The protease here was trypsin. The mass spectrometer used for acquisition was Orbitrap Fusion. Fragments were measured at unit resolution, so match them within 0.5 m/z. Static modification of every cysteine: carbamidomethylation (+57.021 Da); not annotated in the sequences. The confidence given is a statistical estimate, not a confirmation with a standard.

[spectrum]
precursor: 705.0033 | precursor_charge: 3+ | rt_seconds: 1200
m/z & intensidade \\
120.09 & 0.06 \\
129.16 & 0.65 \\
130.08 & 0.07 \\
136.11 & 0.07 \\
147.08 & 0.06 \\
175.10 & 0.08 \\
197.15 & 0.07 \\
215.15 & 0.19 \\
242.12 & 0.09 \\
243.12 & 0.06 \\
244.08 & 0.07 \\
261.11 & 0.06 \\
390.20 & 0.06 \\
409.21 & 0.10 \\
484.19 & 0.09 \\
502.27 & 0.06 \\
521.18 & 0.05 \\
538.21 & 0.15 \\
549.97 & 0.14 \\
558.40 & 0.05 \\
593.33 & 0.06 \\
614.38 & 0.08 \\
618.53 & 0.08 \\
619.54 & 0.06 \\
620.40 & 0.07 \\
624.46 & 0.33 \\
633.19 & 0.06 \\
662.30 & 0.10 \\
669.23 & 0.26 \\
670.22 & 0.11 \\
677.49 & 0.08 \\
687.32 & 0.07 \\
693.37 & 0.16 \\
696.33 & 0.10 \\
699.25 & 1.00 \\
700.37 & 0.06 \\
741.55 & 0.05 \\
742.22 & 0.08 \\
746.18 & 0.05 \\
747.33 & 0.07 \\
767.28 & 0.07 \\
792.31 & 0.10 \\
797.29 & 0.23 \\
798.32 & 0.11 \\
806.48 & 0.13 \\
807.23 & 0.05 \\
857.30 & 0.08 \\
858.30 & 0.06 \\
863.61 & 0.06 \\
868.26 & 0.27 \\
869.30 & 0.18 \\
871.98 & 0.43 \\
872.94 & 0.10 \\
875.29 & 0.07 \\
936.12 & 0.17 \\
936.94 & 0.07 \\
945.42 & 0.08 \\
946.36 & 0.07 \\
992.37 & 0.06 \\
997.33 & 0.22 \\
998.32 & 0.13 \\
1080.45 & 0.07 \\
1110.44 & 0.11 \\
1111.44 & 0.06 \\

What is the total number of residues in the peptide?
17 residues long.

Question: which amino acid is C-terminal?
R, arginine.

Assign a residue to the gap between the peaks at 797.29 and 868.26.
gap=70.97; residue=alanine (A); residue mass=71.04

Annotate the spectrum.
m/z 136.11: Imm-Y
m/z 175.10: y1
m/z 215.15: a2
m/z 409.21: y3
m/z 484.19: b4-H2O
m/z 521.18: y4-NH3
m/z 538.21: y4
m/z 549.97: b9-H2O++
m/z 614.38: b10-H2O++
m/z 624.46: y15+++
m/z 662.30: y16+++
m/z 669.23: y5
m/z 670.22: y5 isotope
m/z 677.49: y11++
m/z 699.25: precursor-H2O+++
m/z 797.29: y6
m/z 798.32: y6 isotope
m/z 806.48: y13++
m/z 857.30: b7-H2O
m/z 868.26: y7
m/z 869.30: y7 isotope
m/z 871.98: y14++
m/z 875.29: b7
m/z 936.12: y15++
m/z 992.37: y16++
m/z 997.33: y8
m/z 998.32: y8 isotope
m/z 1110.44: y9
m/z 1111.44: y9 isotope

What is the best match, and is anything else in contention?
ELKMEEDKLEAQMEYAR
Conf.: almost certain, 99%
Also possible: none close

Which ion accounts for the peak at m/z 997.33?
m/z 997.33, ion y8, the last 8 residues (EAQMEYAR), charge 1+.

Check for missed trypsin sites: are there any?
The missed-cleavage count is 2, with no cut after K3 and K8.

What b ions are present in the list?
b7.

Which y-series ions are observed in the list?
y1, y3, y4, y5, y6, y7, y8, y9, y11, y13, y14, y15 and y16.